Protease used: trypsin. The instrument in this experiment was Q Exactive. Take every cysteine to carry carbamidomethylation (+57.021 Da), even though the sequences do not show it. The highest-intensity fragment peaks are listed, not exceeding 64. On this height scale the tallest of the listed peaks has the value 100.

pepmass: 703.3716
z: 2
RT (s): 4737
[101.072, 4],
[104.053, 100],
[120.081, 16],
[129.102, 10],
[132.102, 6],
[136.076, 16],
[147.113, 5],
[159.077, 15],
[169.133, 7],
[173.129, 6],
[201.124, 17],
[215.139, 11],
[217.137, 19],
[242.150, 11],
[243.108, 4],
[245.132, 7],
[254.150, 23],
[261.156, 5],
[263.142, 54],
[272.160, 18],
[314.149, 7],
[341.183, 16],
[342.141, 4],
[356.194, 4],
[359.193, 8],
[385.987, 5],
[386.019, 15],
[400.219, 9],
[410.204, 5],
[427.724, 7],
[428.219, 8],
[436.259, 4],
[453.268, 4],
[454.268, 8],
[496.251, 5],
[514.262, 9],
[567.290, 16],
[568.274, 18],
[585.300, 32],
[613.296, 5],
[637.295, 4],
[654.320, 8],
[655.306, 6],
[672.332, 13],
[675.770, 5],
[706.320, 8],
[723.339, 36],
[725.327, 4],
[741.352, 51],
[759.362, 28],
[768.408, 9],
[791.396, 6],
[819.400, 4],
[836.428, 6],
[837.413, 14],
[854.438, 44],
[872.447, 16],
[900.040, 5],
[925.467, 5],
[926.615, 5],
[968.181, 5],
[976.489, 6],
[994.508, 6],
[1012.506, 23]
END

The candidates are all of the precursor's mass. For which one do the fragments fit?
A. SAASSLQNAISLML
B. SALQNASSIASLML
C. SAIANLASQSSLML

SALQNASSIASLML, labeled B. Per candidate, the matched b and y ions number 4 for A, 10 for B and 5 for C.

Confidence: 99%
Peak annotations: 101.072 -> imm. Q, 104.053 -> imm. M, 132.102 -> y1, 159.077 -> b2, 173.129 -> internal SI-CO, 201.124 -> internal SI, 242.150 -> internal LQ, 243.108 -> internal QN, 245.132 -> y2-H2O, 254.150 -> b3-H2O, 263.142 -> y2, 272.160 -> b3, 314.149 -> internal QNA, 356.194 -> internal LQN, 359.193 -> internal ASSI, 400.219 -> b4, 496.251 -> b5-H2O, 514.262 -> b5, 567.290 -> b6-H2O, 568.274 -> b6-NH3, 585.300 -> b6, 654.320 -> b7-H2O, 655.306 -> b7-NH3, 672.332 -> b7, 741.352 -> b8-H2O, 759.362 -> b8, 854.438 -> b9-H2O, 872.447 -> b9, 925.467 -> b10-H2O, 1012.506 -> b11-H2O